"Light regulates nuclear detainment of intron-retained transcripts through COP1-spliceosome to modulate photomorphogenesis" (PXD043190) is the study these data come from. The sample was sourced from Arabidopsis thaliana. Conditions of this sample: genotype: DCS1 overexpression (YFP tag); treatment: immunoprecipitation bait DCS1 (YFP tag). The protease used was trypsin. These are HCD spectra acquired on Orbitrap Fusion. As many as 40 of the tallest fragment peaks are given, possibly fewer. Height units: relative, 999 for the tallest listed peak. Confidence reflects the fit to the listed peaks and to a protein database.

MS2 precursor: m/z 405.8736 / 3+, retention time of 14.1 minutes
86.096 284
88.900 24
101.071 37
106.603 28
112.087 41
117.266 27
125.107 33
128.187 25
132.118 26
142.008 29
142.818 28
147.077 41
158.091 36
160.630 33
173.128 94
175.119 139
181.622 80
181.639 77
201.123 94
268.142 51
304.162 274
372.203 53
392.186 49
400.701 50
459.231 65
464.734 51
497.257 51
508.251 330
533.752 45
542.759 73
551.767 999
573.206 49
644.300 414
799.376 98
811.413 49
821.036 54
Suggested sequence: LSSQRPGGEER [0.99]
Molecular formula: C48H82N18O19; Share of listed intensity explained: 76%; Precursor neutral mass: 1214.599 Da; Residues whose order the peaks leave open: P6-E9
Peak identities: L/I immonium (86.096); Q immonium (101.071); R-NH3 immonium (112.087); y1-NH3 (158.091); a2 (173.128); y1 (175.119); b2 (201.123); y2 (304.162); y7 2+ (400.701); internal SSQR (459.231); y8 2+ (464.734); y9 2+ (508.251); y10-H2O 2+ (542.759); y10 2+ (551.767); y6 (644.300)